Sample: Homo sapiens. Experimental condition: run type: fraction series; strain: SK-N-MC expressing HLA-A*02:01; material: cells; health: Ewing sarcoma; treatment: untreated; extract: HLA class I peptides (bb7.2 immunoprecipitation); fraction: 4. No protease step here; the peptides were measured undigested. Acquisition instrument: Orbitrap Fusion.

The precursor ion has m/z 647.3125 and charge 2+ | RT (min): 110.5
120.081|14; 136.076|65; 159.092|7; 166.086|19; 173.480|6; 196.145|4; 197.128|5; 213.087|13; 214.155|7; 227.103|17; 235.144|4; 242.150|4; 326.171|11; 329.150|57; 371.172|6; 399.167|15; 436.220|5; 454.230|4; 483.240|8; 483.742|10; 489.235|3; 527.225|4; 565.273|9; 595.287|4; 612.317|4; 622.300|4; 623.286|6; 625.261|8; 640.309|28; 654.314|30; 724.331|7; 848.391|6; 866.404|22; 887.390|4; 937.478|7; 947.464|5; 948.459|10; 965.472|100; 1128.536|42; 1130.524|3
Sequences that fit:
#1 QLPDWPEVYF - 0.99
Modified residues: none | Calculated monoisotopic mass: 1292.6077 Da | Error: +2.1 ppm | Matched intensity: 87% | Precursor neutral mass: 1292.610 Da | Residues whose order the peaks leave open: Q1-L2, P3-D4, P6-E7
Matched peaks: {"y1": 166.086, "y2": 329.150, "y5": 654.314, "b2": 242.150, "b4": 454.230, "b5": 640.309, "b7": 866.404, "b8": 965.472, "b9": 1128.536, "b4-H2O": 436.220, "b5-H2O": 622.300, "b5-NH3": 623.286, "b7-H2O": 848.391, "b8-H2O": 947.464, "a2": 214.155, "a5": 612.317, "a8": 937.478, "int. PD": 213.087, "int. PE": 227.103, "int. LPD": 326.171, "int. PDW": 399.167, "int. PEVY": 489.235, "int. PDWPE": 625.261, "int. PDWPEV": 724.331, "imm(F)": 120.081, "imm(Y)": 136.076, "imm(W)": 159.092}